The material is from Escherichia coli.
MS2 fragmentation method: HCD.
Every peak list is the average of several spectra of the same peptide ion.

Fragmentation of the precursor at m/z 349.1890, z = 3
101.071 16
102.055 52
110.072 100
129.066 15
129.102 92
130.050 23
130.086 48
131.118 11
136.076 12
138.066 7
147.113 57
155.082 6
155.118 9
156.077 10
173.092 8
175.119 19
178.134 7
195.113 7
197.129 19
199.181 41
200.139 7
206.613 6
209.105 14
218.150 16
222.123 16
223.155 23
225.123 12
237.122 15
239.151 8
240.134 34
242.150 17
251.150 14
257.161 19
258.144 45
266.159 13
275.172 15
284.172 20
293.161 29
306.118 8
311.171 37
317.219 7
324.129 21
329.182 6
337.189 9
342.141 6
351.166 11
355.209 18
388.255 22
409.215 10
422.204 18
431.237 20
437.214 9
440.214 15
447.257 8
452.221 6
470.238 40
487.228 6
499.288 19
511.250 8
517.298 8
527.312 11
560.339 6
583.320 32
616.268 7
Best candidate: EKAEAELQK (very strong, 99%)
Molecular formula: C44H76N12O17 | Intensity explained: 40% | Source protein: Lon protease (lon, P0A9M0) | Location: 269-277 | Organism: Escherichia coli | Residues whose order the peaks leave open: E1-K2, E4-A5
Marked peaks:
  129.10 y1-18
  147.11 y1
  102.06 a1
  130.09 y1-17
  258.14 b2
  311.17 b3-18
  240.13 b2-18
  388.26 y3
  257.16 y2-18
  499.29 y4-18
  101.07 immonium Q
  275.17 y2
  440.21 b4-18
  517.30 y4
  511.25 b5-18
  329.18 b3